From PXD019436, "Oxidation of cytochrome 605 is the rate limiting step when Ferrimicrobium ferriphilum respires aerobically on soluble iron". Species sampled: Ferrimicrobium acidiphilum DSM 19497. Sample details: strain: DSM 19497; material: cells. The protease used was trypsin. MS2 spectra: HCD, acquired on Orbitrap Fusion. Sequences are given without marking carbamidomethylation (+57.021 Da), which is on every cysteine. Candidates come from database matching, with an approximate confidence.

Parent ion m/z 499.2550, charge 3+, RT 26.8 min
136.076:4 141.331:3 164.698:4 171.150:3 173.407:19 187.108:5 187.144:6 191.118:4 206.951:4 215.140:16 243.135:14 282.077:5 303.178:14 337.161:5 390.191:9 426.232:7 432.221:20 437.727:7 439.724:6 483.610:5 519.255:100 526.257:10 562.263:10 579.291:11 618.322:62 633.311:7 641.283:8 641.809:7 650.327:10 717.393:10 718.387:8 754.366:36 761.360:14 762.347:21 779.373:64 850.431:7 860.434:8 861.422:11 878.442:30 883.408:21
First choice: QHALEAEVVSQ(deam)AGR
Assignment confidence: 0.99
Mods: deamidation on Q11; Molecular formula: C62H102N20O23; Theoretical neutral mass: 1494.7427 Da; Intensity explained: 71%; Bond coverage: 8 of 13; Taxon: Ferrimicrobium acidiphilum
Marked peaks: 187.11 int(VS), 215.14 int(LE-CO), 243.14 int(LE), 303.18 y3, 337.16 b3, 390.19 b7 2+, 432.22 y4, 439.72 b8 2+, 519.26 y5, 562.26 b5-NH3, 579.29 b5, 618.32 y6, 650.33 b6, 717.39 y7, 761.36 b7-H2O, 762.35 b7-NH3, 779.37 b7, 860.43 b8-H2O, 861.42 b8-NH3, 878.44 b8